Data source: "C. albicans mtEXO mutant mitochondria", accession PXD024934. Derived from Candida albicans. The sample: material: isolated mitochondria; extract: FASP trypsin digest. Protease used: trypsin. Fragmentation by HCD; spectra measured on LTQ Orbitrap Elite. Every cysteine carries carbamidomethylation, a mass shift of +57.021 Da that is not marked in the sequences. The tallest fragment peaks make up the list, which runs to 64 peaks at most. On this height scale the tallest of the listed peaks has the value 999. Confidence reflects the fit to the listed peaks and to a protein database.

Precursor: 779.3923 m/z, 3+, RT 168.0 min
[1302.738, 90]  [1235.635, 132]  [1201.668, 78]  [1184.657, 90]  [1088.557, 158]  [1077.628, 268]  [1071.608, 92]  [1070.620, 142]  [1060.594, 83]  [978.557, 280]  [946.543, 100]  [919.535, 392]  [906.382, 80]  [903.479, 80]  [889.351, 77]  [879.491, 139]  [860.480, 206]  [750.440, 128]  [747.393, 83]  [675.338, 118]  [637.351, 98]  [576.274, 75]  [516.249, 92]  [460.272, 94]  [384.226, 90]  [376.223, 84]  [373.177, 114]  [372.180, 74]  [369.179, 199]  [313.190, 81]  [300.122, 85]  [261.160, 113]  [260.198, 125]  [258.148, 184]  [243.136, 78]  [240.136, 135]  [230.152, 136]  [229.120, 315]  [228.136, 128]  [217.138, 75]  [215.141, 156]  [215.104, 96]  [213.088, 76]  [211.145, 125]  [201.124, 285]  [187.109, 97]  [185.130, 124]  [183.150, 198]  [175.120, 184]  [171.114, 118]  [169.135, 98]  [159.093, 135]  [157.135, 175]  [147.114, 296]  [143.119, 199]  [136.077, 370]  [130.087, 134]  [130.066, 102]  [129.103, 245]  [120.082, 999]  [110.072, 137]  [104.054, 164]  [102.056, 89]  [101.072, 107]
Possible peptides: {"WAGFESNNFVNPILEEITQK": "highly likely"}
Modified residues: none
Calculated monoisotopic mass: 2335.1485 Da
Matched intensity: 31%
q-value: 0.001
Source protein: Importin N-terminal domain-containing protein (CAALFM_C202720WA, A0A1D8PGN9)
Position in protein: 162-181
Residues whose order the peaks leave open: W1-N8, F9-V10, P12-I13, E15-I17, T18-Q19
Peak labels: 101.072 immonium Q | 102.056 immonium E | 120.082 immonium F | 129.103 y1-H2O | 130.087 y1-NH3 | 147.114 y1 | 159.093 immonium W | 258.148 y2-NH3 | 372.180 internal LEE | 376.223 y3 | 747.393 y6 | 860.480 y7 | 889.351 b8-NH3 | 906.382 b8 | 1070.620 y9 | 1184.657 y10